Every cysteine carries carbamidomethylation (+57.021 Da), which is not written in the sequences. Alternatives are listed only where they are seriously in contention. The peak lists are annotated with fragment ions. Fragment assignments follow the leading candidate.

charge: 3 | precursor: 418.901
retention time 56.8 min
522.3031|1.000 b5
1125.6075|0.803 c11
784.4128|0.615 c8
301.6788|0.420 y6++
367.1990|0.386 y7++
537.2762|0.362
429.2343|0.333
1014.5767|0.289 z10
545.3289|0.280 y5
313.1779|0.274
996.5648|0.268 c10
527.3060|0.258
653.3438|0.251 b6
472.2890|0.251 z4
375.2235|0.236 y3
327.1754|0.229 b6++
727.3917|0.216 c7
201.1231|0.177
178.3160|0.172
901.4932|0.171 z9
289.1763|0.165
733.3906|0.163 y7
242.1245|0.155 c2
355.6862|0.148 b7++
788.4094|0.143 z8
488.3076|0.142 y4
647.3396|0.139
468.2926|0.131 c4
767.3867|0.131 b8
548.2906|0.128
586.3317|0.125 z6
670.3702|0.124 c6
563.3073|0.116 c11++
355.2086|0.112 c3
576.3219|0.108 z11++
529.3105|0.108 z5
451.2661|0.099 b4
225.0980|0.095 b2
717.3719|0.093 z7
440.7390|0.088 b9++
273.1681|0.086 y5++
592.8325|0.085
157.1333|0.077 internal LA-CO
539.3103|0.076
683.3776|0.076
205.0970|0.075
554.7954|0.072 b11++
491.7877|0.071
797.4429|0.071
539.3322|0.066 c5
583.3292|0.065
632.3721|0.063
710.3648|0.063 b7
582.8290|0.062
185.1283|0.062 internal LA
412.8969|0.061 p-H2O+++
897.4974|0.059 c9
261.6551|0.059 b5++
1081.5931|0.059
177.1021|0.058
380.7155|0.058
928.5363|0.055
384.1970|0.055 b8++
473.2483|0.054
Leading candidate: SHLLAMGGLVEK (firm, 99%)
Mods: none | Calculated monoisotopic mass: 1253.6802 Da | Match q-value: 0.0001

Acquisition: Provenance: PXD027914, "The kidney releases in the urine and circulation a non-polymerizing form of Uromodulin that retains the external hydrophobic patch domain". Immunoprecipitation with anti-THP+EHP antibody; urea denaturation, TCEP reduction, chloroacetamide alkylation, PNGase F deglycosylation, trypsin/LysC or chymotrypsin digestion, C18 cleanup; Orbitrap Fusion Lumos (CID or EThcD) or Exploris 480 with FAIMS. The sample: organism: Homo sapiens; method: Orbitrap Fusion Lumos, trypsin digest, EThcD. Digested with trypsin. Fragmentation | EThcD.